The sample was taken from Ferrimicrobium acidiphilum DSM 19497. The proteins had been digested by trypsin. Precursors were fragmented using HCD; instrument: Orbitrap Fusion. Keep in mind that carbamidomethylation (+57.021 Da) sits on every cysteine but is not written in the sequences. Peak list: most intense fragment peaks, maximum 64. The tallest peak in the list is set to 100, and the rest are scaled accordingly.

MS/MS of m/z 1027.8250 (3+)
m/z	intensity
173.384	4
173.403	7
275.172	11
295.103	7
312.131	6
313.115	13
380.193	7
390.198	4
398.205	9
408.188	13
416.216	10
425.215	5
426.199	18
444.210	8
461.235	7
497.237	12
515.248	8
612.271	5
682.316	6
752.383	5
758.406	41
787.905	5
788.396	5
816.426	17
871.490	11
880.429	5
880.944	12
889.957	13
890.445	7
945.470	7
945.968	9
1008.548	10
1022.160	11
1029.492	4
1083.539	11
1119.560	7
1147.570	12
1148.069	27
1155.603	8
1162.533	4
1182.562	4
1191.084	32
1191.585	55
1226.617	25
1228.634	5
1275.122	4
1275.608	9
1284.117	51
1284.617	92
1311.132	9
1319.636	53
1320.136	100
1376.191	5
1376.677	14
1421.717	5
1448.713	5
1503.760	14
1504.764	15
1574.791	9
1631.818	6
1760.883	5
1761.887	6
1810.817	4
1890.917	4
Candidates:
- AN(deam)GSIAN(deam)ASGALYEWAGGYAFHLPTVADAGK | probable
Modified residues: deamidation on N2 and deamidation on N7 | Error: +0.5 ppm | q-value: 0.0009 | Protein: Uncharacterized protein (FEAC_09450, A0A0D8FVC6) | Residues: 639-669 | Protein's organism: Ferrimicrobium acidiphilum | Observed mass: 3080.453 Da
Peak labels: y3 275.172; b4-H2O 313.115; y4 390.198; a5 416.216; b5-H2O 426.199; b5 444.210; y5 461.235; b6-H2O 497.237; b6 515.248; b7-H2O 612.271; y15^2+ 752.383; y8 758.406; y16^2+ 787.905; y9 871.490; y17^2+ 880.944; y18^2+ 945.470; y18^2+ isotope 945.968; y10 1008.548; prec-NH3^3+ 1022.160; b12 1029.492; y20^2+ 1083.539; y22^2+ 1147.570; y22^2+ isotope 1148.069; b23^2+ 1162.533; y23-NH3^2+ 1182.562; y23^2+ 1191.084; y23^2+ isotope 1191.585; y24^2+ 1226.617; y25-H2O^2+ 1275.122; y25-NH3^2+ 1275.608; y25^2+ 1284.117; y25^2+ isotope 1284.617; b26^2+ 1311.132; y26^2+ 1319.636; y26^2+ isotope 1320.136; y27^2+ 1376.191; y15 1503.760; y15 isotope 1504.764; y16 1574.791; y17 1760.883; y17 isotope 1761.887